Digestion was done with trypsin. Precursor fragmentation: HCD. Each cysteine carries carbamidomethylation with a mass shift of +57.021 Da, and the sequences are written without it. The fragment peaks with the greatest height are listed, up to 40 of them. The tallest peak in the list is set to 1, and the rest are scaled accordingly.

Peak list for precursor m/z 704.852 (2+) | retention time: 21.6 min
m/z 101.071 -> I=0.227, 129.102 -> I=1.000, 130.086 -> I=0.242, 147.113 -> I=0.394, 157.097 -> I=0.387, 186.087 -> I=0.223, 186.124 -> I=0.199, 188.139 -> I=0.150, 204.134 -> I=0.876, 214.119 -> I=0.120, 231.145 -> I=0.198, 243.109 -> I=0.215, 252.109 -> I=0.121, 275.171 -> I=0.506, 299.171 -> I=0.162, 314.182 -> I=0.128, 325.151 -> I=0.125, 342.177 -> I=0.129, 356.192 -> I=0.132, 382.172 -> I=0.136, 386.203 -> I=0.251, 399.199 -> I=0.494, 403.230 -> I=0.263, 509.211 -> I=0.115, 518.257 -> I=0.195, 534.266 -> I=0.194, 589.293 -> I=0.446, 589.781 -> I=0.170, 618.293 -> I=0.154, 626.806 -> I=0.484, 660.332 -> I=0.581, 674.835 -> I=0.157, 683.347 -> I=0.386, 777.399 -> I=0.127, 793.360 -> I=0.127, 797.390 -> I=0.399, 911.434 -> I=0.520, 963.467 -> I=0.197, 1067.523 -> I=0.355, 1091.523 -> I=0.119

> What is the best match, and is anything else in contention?
[Carbamyl]-LGQGVNHAADQAGK - 0.99

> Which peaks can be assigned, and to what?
{"Imm-Q": 101.07, "a1": 129.10, "y1-NH3": 130.09, "y1": 147.11, "b1": 157.10, "int GQ": 186.09, "a2": 186.12, "y2": 204.13, "b2": 214.12, "int GQG": 243.11, "int NH": 252.11, "y3": 275.17, "a3": 314.18, "b3-NH3": 325.15, "b3": 342.18, "b4-NH3": 382.17, "y4-NH3": 386.20, "b4": 399.20, "y4": 403.23, "y5": 518.26, "y11^2+": 534.27, "y6": 589.29, "y12-NH3^2+": 589.78, "y13-NH3^2+": 618.29, "y13^2+": 626.81, "y7": 660.33, "y8": 797.39, "y9": 911.43, "y11": 1067.52}

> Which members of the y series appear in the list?
y1, y2, y3, y4, y5, y6, y7, y8, y9, y11 and y13.

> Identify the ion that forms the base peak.
Identity of m/z 129.102: a1 - the first residue (L), charge 1+, minus CO.

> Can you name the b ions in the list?
b1, b2, b3 and b4.